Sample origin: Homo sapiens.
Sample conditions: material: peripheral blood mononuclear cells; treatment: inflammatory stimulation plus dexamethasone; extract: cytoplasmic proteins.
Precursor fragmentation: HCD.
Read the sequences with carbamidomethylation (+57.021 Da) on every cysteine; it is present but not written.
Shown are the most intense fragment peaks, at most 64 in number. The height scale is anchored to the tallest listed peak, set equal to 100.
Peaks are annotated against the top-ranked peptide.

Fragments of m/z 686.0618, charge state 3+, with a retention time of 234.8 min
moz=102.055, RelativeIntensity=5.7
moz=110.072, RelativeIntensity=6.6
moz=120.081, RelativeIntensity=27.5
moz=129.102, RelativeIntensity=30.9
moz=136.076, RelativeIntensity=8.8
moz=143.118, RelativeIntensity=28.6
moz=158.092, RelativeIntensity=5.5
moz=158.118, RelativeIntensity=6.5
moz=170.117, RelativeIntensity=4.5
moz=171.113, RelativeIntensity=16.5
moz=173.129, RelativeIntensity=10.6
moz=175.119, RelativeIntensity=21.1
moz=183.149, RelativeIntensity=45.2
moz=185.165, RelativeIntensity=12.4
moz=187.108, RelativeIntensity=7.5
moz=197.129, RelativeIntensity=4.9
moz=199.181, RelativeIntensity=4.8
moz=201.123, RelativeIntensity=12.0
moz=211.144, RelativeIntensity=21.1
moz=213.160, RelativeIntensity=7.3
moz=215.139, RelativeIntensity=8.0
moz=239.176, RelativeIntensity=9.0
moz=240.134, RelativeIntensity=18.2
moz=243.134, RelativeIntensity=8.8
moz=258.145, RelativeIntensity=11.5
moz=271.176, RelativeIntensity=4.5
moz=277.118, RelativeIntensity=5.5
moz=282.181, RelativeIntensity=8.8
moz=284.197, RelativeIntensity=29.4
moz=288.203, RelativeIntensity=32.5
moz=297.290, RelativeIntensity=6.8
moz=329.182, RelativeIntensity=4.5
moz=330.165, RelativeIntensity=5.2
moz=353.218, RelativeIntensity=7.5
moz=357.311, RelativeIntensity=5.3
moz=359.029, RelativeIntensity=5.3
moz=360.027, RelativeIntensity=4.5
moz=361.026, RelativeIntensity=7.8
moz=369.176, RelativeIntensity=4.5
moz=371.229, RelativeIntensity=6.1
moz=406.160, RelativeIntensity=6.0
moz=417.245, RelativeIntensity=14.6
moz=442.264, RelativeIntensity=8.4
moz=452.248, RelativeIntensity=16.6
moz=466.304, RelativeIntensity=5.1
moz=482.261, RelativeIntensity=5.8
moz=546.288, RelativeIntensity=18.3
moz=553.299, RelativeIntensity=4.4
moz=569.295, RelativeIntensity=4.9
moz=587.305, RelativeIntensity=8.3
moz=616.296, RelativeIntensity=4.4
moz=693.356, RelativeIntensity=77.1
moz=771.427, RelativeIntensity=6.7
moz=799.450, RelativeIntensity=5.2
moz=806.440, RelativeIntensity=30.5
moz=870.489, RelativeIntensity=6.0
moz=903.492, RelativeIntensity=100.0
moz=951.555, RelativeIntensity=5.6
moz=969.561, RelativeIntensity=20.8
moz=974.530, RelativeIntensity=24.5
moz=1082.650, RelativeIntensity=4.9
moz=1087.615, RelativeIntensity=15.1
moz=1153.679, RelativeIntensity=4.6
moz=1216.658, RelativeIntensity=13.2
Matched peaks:
ion	m/z
y1	175.119
y2	288.203
y3	417.245
y4	546.288
y5	693.356
y6	806.440
y7	903.492
y7^2	452.248
y8	974.530
y9	1087.615
y10	1216.658
b2	171.113
b3	284.197
b9	969.561
b10	1082.650
b11	1153.679
y1-NH3	158.092
y2-NH3	271.176
b9-H2O	951.555
a2	143.118
SL-CO internal	173.129
PL-CO internal	183.149
IV-CO internal	185.165
VS internal	187.108
SL internal	201.123
PL internal	211.144
IV internal	213.160
LE-CO internal	215.139
EK-H2O internal	240.134
LE internal	243.134
EK internal	258.145
FE internal	277.118
LAP internal	282.181
SLE internal	330.165
LEK-H2O internal	353.218
LEK internal	371.229
FEE internal	406.160
KELA internal	442.264
PLFEE internal	616.296
immonium E	102.055
immonium F	120.081
Likeliest peptide: GLIVSLEKELAPLFEELR
Estimated probability: 0.98
PTMs: none; Calculated mass: 2055.1616 Da; Mass error: +1.0 ppm; Matched intensity: 82%; From protein: Ragulator complex protein LAMTOR3 (LAMTOR3, Q9UHA4); Position in protein: 101-118; Protein's organism: Homo sapiens; Measured neutral mass: 2055.164 Da